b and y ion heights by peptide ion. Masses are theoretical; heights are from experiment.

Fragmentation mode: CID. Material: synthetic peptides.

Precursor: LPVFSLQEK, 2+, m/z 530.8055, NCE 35
211.144 7 b2
259.153 1 y4^2
276.155 1 y2
310.213 6 b3
376.203 1 y6^2
404.214 2 y3
425.737 5 y7^2
457.281 4 b4
474.263 100 y8^2
517.298 4 y4
544.313 1 b5
604.330 20 y5
657.397 1 b6
751.398 40 y6
785.456 2 b7
850.467 32 y7
914.498 2 b8
947.520 10 y8

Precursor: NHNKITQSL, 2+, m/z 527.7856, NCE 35
219.134 17 y2
247.627 1 b4^2
252.109 62 b2
304.169 1 b5^2
347.193 10 y3
354.693 3 b6^2
366.152 6 b3
402.235 7 y7^2
418.722 28 b7^2
448.240 33 y4
462.238 60 b8^2
470.764 48 y8^2
494.247 12 b4
561.324 7 y5
607.331 22 b5
689.419 22 y6
708.379 21 b6
803.462 100 y7
836.437 20 b7
923.469 1 b8
940.521 1 y8

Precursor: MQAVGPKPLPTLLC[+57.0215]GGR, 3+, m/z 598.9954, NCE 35
175.119 1 y1
225.100 1 y4^2
232.140 1 y2
260.106 21 b2
289.162 9 y3
331.143 17 b3
338.184 3 y6^2
405.221 1 b8^2
430.212 20 b4
437.234 28 y8^2
449.193 38 y4
461.763 4 b9^2
487.233 12 b5
510.289 5 b10^2
560.813 9 b11^2
562.277 31 y5
606.350 1 y11^2
617.355 11 b12^2
654.876 14 y12^2
675.361 19 y6
683.387 53 y13^2
712.381 3 b7
732.921 43 y14^2
753.912 10 b14^2
768.440 100 y15^2
776.408 12 y7
782.423 5 b15^2
809.434 2 b8
810.934 5 b16^2
832.469 6 y16^2
873.461 8 y8
922.518 18 b9
986.545 1 y9
1083.598 2 y10
1120.618 2 b11
1233.702 2 b12
1346.786 1 b13

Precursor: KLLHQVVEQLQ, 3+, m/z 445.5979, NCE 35
147.076 17 y1
178.139 1 b3^2
242.186 1 b2
246.668 1 b4^2
260.160 5 y2
355.270 2 b3
360.232 2 b6^2
388.219 1 y3
409.766 2 b7^2
474.287 3 b8^2
490.762 1 y8^2
492.329 1 b4
517.262 1 y4
538.317 33 b9^2
547.304 1 y9^2
594.859 100 b10^2
603.846 3 y10^2
616.330 1 y5
620.388 1 b5
715.398 1 y6
719.456 1 b6
818.525 1 b7
947.567 1 b8
980.516 1 y8
1075.626 1 b9

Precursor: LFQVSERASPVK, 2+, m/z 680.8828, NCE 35
246.181 2 y2
261.160 12 b2
343.234 43 y3
389.218 31 b3
393.727 1 y7^2
430.266 13 y4
437.243 1 y8^2
466.253 1 b8^2
488.287 9 b4
501.303 13 y5
509.769 3 b9^2
550.807 32 y10^2
558.296 9 b10^2
575.319 4 b5
607.830 6 b11^2
624.341 32 y11^2
657.404 34 y6
704.361 1 b6
786.447 15 y7
860.462 13 b7
873.479 73 y8
931.500 18 b8
972.547 51 y9
1018.532 100 b9
1100.606 25 y10
1115.584 1 b10
1214.653 53 b11
1247.674 1 y11

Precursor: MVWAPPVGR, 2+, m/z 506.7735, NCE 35
175.119 1 y1
231.116 19 b2
232.140 3 y2
263.161 12 y5^2
298.679 1 y6^2
331.209 1 y3
391.719 64 y7^2
417.195 20 b3
428.262 2 y4
441.253 3 y8^2
488.233 83 b4
525.314 100 y5
585.285 1 b5
596.352 23 y6
682.338 1 b6
781.407 2 b7
782.431 64 y7
838.428 1 b8
881.499 1 y8

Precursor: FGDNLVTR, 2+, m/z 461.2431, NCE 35
175.119 8 y1
205.097 14 b2
244.663 1 y4^2
276.167 41 y2
320.124 13 b3
359.198 2 y6^2
375.235 100 y3
387.709 1 y7^2
434.167 9 b4
488.319 20 y4
547.251 19 b5
602.362 21 y5
646.320 9 b6
717.389 35 y6
747.367 3 b7
774.410 29 y7

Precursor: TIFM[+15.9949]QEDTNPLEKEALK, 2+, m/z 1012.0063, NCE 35
331.234 8 y3
362.207 3 b3
460.277 18 y4
509.243 9 b4
521.301 1 y9^2
571.824 3 y10^2
588.372 36 y5
629.338 1 y11^2
637.301 5 b5
693.859 3 y12^2
717.414 13 y6
757.888 3 y13^2
766.344 10 b6
782.372 7 b13^2
830.498 6 y7
831.406 36 y14^2
881.371 35 b7
882.411 35 b15^2
904.940 97 y15^2
927.551 91 y8
938.953 12 b16^2
961.482 3 y16^2
982.419 9 b8
1041.594 29 y9
1096.462 14 b9
1142.642 100 y10
1193.514 1 b10
1257.668 60 y11
1306.598 7 b11
1386.711 39 y12
1435.641 14 b12
1514.770 28 y13
1563.736 3 b13
1661.805 5 y14
1692.779 22 b14
1763.816 21 b15
1808.874 3 y15
1876.900 9 b16

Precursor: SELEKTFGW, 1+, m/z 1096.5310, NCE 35
330.166 5 b3
409.187 1 y3
459.209 44 b4
510.235 4 y4
587.304 32 b5
638.330 33 y5
688.351 91 b6
767.372 22 y6
835.420 100 b7
880.456 31 y7
892.441 81 b8
1009.499 1 y8

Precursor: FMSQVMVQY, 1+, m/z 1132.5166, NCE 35
366.148 1 b3
409.208 1 y3
494.207 4 b4
540.249 4 y4
593.275 17 b5
639.317 6 y5
724.316 34 b6
767.376 3 y6
823.384 100 b7
854.408 6 y7
951.443 83 b8
985.448 1 y8